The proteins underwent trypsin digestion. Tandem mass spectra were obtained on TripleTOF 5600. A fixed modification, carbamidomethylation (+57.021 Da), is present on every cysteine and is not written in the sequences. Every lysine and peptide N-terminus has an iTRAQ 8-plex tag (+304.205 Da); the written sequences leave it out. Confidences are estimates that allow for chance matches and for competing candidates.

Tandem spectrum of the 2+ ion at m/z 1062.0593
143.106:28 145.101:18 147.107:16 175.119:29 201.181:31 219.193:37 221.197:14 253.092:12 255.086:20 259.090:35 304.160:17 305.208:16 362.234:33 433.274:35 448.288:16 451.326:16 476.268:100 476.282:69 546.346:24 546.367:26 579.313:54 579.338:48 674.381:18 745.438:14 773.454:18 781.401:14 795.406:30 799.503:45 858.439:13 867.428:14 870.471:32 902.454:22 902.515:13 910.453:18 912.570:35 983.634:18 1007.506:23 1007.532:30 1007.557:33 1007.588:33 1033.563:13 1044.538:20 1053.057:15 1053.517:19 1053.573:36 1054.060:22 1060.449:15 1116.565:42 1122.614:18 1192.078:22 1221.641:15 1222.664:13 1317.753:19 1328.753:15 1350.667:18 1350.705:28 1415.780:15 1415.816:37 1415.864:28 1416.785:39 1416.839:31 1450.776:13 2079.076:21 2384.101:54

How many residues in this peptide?
A total of 16 residues.

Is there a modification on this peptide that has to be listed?
None.

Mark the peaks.
175.119 [y(1)]; 362.234 [b(1)]; 448.288 [a(2)]; 476.282 [b(2)]; 579.313 [y(4)]; 674.381 [b(4)]; 773.454 [b(5)]; 795.406 [y(6)]; 902.515 [b(6)]; 1007.557 [y(8)]; 1053.057 [parent-H2O++]; 1053.573 [parent-NH3++]; 1054.060 [parent-NH3++ 13C]; 1116.565 [b(8)]; 1122.614 [y(9)]; 1221.641 [y(10)]; 1222.664 [y(10) 13C]; 1328.753 [b(10)]; 1350.705 [y(11)]

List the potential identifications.
GNPTVEVDLVTDQLYR
Estimated confidence: confident

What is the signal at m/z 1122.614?
Peak at m/z 1122.614, assigned y(9): the last 9 residues (DLVTDQLYR), charge 1+.

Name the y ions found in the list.
y1, y4, y6, y8, y9, y10 and y11.

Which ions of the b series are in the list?
b1, b2, b4, b5, b6, b8 and b10.

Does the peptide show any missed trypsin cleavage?
Missed sites: 0.